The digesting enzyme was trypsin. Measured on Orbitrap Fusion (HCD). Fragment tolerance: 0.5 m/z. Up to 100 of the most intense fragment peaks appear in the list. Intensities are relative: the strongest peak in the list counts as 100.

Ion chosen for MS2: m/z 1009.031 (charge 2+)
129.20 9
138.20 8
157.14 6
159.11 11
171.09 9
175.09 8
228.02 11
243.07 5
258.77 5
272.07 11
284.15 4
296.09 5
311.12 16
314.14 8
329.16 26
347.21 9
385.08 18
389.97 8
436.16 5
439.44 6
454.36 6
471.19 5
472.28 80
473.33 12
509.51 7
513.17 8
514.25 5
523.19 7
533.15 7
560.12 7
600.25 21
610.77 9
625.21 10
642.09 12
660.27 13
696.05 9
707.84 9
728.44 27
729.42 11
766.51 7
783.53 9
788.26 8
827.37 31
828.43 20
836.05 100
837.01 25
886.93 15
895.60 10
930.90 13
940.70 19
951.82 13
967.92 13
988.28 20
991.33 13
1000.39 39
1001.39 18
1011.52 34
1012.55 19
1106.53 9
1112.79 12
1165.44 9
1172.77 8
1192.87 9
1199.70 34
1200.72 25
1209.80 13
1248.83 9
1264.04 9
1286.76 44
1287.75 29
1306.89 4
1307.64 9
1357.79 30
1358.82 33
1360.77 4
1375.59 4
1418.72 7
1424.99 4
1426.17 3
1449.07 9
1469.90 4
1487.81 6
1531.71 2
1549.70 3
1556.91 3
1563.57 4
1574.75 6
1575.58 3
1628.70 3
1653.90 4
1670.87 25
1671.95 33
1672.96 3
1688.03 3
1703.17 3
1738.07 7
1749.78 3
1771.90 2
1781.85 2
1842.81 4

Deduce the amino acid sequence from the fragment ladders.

For precursor m/z 1009.031 and charge 2+: neutral mass 2016.047 Da.

The y ions, taken from the C-terminus, build up from water plus a proton (19.018):
y1 175.09: +156.07 = R
y(n) 472.28: +297.19 = an open gap
y(n) 728.44: +256.16 = perhaps K/Q + K/Q
y(n) 827.37: +98.93 = V
y(n) 940.70: +113.33 = L/I
y(n) 1011.52: +70.82 = A
y(n) 1112.79: +101.27 = T
y(n) 1199.70: +86.91 = S
y(n) 1286.76: +87.06 = S
y(n) 1357.79: +71.03 = A
y(n) 1670.87: +313.08 = an open gap
y(n) 1771.90: +101.03 = T
From the final y ion to the whole peptide (MH+): 245.15 = a gap that may be M + N (this step gives no order)

Stepping through the b ions from the N-terminus, beginning from a proton (1.007):
b2 159.11: +158.10 = a gap that may be A + S, or G + T (this step gives no order)
b4 347.21: +188.10 = a gap that may be G + M, or S + T (this step gives no order)
b(n) 660.27: +313.06 = an open gap
b(n) 1842.81: +1182.54 = an open gap
The gap from the last b ion to the whole peptide (MH+, less water) is 156.23, which corresponds to R

Given the precursor mass, the b ion at 159.11 and the y ion at 1771.90 break bonds that are 87.05 apart: S

Putting the steps together: {158.10}ST{313.06}ASSTALV{256.16}{297.19}R. This is not a full sequence. L stands for leucine or isoleucine, which have the same mass.

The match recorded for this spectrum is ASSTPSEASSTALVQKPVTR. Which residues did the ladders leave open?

AS weighs 158.069, for the gap of 158.10.
PSE weighs 313.127, for the gap of 313.06.
QK weighs 256.154, for the gap of 256.16.
PVT weighs 297.169, for the gap of 297.19.
Calculated mass 2016.049 Da; observed 2016.047 Da.

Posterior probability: 99%
Fragment assignments:
- y16++, 836.05
- y4, 472.28
- y12, 1286.76
- precursor-H2O++, 1000.39
- y11, 1199.70
- y9, 1011.52
- y7, 827.37
- y13, 1357.79
- y12 13C, 1287.75
- y6, 728.44
- b4-H2O, 329.16
- y11 13C, 1200.72
- y16, 1670.87
- y5 or y11++, 600.25
- y7 13C, 828.43
- y9 13C, 1012.55
- y8, 940.70
- y17++, 886.93
- b7, 660.27
- y4 13C, 473.33
- y10, 1112.79
- y6 13C, 729.42
- b3-H2O, 228.02
- b2, 159.11
- b4, 347.21
- b6-H2O, 513.17
- y1, 175.09
- y1-H2O, 157.14
- y4-H2O, 454.36
- y14-NH3, 1469.90
- b19, 1842.81
- y16-NH3, 1653.90
- y15-NH3, 1556.91
- y17, 1771.90